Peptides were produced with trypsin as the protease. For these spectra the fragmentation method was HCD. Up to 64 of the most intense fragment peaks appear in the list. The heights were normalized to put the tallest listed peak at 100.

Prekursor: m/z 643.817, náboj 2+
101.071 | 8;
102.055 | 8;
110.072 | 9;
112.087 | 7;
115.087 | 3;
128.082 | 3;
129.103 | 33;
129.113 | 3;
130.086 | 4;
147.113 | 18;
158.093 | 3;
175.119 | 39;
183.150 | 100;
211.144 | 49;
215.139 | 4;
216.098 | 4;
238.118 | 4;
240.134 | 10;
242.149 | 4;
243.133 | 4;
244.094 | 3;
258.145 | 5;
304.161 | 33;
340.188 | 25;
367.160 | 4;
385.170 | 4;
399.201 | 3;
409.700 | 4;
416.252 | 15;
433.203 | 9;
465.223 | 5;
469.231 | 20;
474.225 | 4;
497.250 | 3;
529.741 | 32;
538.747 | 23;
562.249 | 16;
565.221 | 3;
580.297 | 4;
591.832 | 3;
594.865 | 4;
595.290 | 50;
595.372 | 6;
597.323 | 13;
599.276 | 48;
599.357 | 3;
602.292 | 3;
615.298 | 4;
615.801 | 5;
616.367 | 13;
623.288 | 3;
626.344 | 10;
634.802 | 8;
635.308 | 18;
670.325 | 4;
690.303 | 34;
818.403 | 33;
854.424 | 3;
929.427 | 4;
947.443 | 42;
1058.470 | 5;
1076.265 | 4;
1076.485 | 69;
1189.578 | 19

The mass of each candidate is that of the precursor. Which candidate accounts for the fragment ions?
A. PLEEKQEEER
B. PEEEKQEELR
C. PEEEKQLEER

Choice A (PLEEKQEEER). Matched ions (b and y): 18 for A, 3 for B and 6 for C.

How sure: 0.99
Fragment matches:
* 175.119 = y1
* 304.161 = y2
* 433.203 = y3
* 562.249 = y4
* 690.303 = y5
* 818.403 = y6
* 409.700 = y6^2+
* 947.443 = y7
* 474.225 = y7^2+
* 1076.485 = y8
* 538.747 = y8^2+
* 1189.578 = y9
* 595.290 = y9^2+
* 211.144 = b2
* 340.188 = b3
* 469.231 = b4
* 597.323 = b5
* 854.424 = b7
* 158.093 = y1-NH3
* 929.427 = y7-H2O
* 465.223 = y7-H2O^2+
* 1058.470 = y8-H2O
* 529.741 = y8-H2O^2+
* 580.297 = b5-NH3
* 183.150 = a2
* 634.802 = precursor-H2O^2+
* 635.308 = precursor-NH3^2+
* 215.139 = LE-CO internal
* 240.134 = EK-H2O internal
* 243.133 = LE internal
* 258.145 = EK internal
* 101.071 = immonium Q
* 102.055 = immonium E
* 112.087 = immonium R-NH3
* 129.113 = immonium R